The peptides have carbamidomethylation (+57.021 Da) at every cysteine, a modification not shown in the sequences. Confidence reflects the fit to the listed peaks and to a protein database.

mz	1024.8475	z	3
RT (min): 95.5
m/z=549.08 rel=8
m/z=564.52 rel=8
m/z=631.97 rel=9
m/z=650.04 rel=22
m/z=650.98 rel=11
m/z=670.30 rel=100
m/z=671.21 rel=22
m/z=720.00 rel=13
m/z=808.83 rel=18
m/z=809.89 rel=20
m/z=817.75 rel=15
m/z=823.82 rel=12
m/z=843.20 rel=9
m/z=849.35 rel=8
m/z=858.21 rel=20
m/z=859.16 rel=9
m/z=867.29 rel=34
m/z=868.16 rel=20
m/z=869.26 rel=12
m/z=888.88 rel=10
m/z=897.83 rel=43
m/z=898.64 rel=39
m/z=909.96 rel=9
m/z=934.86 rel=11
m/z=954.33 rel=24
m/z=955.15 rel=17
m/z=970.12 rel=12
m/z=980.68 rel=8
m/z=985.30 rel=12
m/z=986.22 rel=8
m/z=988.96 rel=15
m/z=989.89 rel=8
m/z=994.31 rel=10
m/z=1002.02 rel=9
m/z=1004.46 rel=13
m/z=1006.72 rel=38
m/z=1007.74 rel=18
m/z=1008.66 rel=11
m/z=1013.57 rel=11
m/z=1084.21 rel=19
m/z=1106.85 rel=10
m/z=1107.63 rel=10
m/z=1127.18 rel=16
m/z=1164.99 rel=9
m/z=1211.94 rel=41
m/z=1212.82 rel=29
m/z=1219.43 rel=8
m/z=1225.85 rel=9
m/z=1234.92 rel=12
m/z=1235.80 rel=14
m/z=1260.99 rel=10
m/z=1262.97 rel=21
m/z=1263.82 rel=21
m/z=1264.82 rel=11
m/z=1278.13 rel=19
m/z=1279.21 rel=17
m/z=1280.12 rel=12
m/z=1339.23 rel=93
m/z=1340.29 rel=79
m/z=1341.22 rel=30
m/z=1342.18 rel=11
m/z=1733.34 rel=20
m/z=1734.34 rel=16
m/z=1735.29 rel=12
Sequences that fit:
1) GQDTFTPISSMLPTSAVPDPDNLELWLK | 0.90
Modified residues: none
Calculated monoisotopic mass: 3071.5162 Da
Cleavages seen: 9 of 27
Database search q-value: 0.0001
Neutral mass: 3071.521 Da
Residues whose order the peaks leave open: G1-F5, P7-I8, S9-M11, T14-A16, P18-D19, P20-K28
What each peak is: 549.08 -> b_5; 564.52 -> y_9^2+; 631.97 -> b_6-H2O; 650.04 -> b_6; 650.98 -> b_6 13C; 670.30 -> y_11^2+; 817.75 -> b_16^2+; 849.35 -> y_15^2+; 858.21 -> b_17-H2O^2+; 867.29 -> b_17^2+; 897.83 -> y_16^2+; 954.33 -> y_17^2+; 1106.85 -> y_20^2+; 1127.18 -> y_9; 1211.94 -> y_22^2+; 1278.13 -> b_12; 1279.21 -> b_12 13C; 1339.23 -> y_11; 1340.29 -> y_11 13C

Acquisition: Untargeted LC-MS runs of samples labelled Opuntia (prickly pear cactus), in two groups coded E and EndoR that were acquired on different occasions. Peptides were generated by digestion with trypsin. Fragmentation: CID. Expect fragment mass errors of up to 0.5 m/z.